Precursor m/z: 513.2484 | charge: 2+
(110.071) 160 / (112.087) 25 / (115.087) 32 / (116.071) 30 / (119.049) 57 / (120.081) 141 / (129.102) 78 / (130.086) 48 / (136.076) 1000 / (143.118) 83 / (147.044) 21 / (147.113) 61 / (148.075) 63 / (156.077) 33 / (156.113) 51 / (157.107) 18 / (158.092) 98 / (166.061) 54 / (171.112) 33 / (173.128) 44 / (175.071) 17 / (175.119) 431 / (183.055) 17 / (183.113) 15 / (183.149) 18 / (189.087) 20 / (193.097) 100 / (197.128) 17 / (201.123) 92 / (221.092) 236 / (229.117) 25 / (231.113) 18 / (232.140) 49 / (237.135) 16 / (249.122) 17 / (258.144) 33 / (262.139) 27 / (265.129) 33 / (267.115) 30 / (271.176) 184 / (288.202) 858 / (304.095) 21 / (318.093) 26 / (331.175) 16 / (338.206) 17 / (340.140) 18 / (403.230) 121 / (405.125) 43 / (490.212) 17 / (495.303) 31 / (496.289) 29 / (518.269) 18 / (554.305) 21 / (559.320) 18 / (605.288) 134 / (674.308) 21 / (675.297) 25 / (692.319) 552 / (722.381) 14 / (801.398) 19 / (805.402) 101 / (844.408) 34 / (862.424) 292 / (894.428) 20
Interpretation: YGISSDDLR
Certainty: almost certain
Chemical formula: C43H68N12O17
Monoisotopic mass: 1024.4825 Da
Mass error: -0.3 ppm
Intensity explained: 77%
Cleavages seen: 7 of 8
Protein's organism: Spodoptera frugiperda
Order taken from the database: S5-D6
Fragment ions:
(110.071) 160 ? / (112.087) 25 imm(R-NH3) / (115.087) 32 ? / (116.071) 30 ? / (119.049) 57 ? / (120.081) 141 ? / (129.102) 78 ? / (130.086) 48 ? / (136.076) 1000 imm(Y) / (143.118) 83 int(GI-CO) / (147.044) 21 ? / (147.113) 61 ? / (148.075) 63 ? / (156.077) 33 ? / (156.113) 51 ? / (157.107) 18 y1-H2O / (158.092) 98 y1-NH3 / (166.061) 54 ? / (171.112) 33 int(GI) / (173.128) 44 int(IS-CO) / (175.071) 17 int(SS) / (175.119) 431 y1 / (183.055) 17 ? / (183.113) 15 int(IS-H2O) / (183.149) 18 ? / (189.087) 20 ? / (193.097) 100 a2 / (197.128) 17 ? / (201.123) 92 int(IS) / (221.092) 236 b2 / (229.117) 25 int(DL) / (231.113) 18 ? / (232.140) 49 ? / (237.135) 16 ? / (249.122) 17 ? / (258.144) 33 int(GIS) / (262.139) 27 ? / (265.129) 33 ? / (267.115) 30 ? / (271.176) 184 y2-NH3 / (288.202) 858 y2 / (304.095) 21 ? / (318.093) 26 int(SDD) / (331.175) 16 ? / (338.206) 17 ? / (340.140) 18 ? / (403.230) 121 y3 / (405.125) 43 int(SSDD) / (490.212) 17 ? / (495.303) 31 ? / (496.289) 29 ? / (518.269) 18 ? / (554.305) 21 ? / (559.320) 18 ? / (605.288) 134 y5 / (674.308) 21 y6-H2O / (675.297) 25 y6-NH3 / (692.319) 552 y6 / (722.381) 14 ? / (801.398) 19 ? / (805.402) 101 y7 / (844.408) 34 y8-H2O / (862.424) 292 y8 / (894.428) 20 ?

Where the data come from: Species listed for the study: Spodoptera frugiperda and Trichoplusia ni. Sample conditions: strain: Sf21; material: cells; extract: tryptic peptides, high pH reversed-phase prefractionated; method: MaxQuant Andromeda peak list, HCD FTMS. Digestion enzyme: trypsin. Peaks come from MaxQuant's processed lists, in which most multiply charged fragments are given as 1+.